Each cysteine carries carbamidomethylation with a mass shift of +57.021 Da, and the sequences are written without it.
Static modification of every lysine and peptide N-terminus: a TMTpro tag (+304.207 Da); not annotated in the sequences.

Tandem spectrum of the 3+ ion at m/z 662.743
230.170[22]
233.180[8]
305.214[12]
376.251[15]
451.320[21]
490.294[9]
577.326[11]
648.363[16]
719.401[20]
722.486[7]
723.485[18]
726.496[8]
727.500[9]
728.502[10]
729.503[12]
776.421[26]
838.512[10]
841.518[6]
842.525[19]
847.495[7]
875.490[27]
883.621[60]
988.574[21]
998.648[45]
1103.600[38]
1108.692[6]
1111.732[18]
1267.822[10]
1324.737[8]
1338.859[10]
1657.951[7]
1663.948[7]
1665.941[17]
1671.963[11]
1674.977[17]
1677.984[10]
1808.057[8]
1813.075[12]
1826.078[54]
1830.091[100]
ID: ANSAAGVLDKK [high]
PTMs: only the fixed ones
Formula: C69[13C]21H155N17[15N]6O25
Share of listed intensity explained: 49%
Protein's organism: Python bivittatus
Order not fixed by the main ion series: none
Peak assignments:
mz,ion
305.21,tag ion
376.25,b1
451.32,y1
490.29,b2
577.33,b3
648.36,b4
719.40,b5
776.42,b6
847.50,a7
875.49,b7
883.62,y2
988.57,b8
998.65,y3
1103.60,b9
1111.73,y4
1267.82,y6
1338.86,y7

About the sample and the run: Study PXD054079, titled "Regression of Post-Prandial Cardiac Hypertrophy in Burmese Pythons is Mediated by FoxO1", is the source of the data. organism=Python bivittatus. Sample details: material: heart ventricle tissue; mixed: pooled feeding timepoints (TMT multiplex). Digestion protease: trypsin. The data come from Q Exactive HF-X. Peaks come from MaxQuant's processed lists, in which most multiply charged fragments are given as 1+.